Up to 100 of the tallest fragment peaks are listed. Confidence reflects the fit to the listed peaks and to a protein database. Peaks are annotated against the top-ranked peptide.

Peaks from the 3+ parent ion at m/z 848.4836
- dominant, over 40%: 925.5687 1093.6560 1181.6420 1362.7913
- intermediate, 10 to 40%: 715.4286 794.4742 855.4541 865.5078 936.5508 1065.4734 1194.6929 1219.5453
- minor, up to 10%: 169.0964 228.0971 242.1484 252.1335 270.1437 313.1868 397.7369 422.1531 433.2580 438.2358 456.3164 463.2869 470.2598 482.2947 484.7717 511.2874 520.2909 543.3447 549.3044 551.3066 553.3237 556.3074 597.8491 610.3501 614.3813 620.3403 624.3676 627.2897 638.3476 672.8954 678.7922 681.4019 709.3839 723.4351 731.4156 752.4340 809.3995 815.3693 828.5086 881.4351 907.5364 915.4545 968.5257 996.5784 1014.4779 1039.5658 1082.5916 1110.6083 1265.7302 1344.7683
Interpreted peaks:
| m/z | ion |
|---|---|
| 456.3164 | y4 |
| 543.3447 | y5 +S |
| 614.3813 | y6 +A |
| 715.4286 | y7 +T |
| 828.5086 | y8 +I |
| 925.5687 | y9 +P |
| 463.2869 | y9²⁺ |
| 1093.6560 | y11 +PA |
| 1194.6929 | y12 +T |
| 597.8491 | y12²⁺ |
| 1265.7302 | y13 +A |
| 1362.7913 | y14 +P |
| 855.4541 | b9 |
| 968.5257 | b10 +I |
| 484.7717 | b10²⁺ |
| 1039.5658 | b11 +A |
| 520.2909 | b11²⁺ |
| 1110.6083 | b12 +A |
| 1181.6420 | b13 +A |
| 907.5364 | y9-H2O |
| 624.3676 | y13-H2O²⁺ |
| 1344.7683 | y14-H2O |
| 672.8954 | y14-H2O²⁺ |
| 936.5508 | y20-NH3²⁺ |
| 228.0971 | b3-H2O |
| 511.2874 | b11-H2O²⁺ |
| 169.0964 | internal-AP |
| 252.1335 | internal-PAT-H2O |
| 270.1437 | internal-PAT |
| 313.1868 | internal-PSK |
| 470.2598 | internal-PITAS |
| 482.2947 | internal-PTVIA |
| 610.3501 | internal-PSKPTV |
Ranked matches:
1) SSAPSKPTVIAAAPATPAPITASPIVK	high, 99%
Modifications: none
Calculated monoisotopic mass: 2542.4370 Da
Cleavages seen: 14 of 26
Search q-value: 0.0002
From protein: Acetyltransferase component of pyruvate dehydrogenase complex (PPAR00522_LOCUS18700, A0A7S0YMC2)
Precursor neutral mass: 2542.429 Da
Residues the ladder does not order: S1-V9, P17-A18, P24-K27

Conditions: Material from Polytomella sp. SAG 198.80 was analysed. Sample details: strain: SAG 198.80; material: cells; medium: HBP medium with butyrate (1 gC/L); time: exponential growth phase. Protease used: trypsin. The mass spectrometer was Q Exactive HF.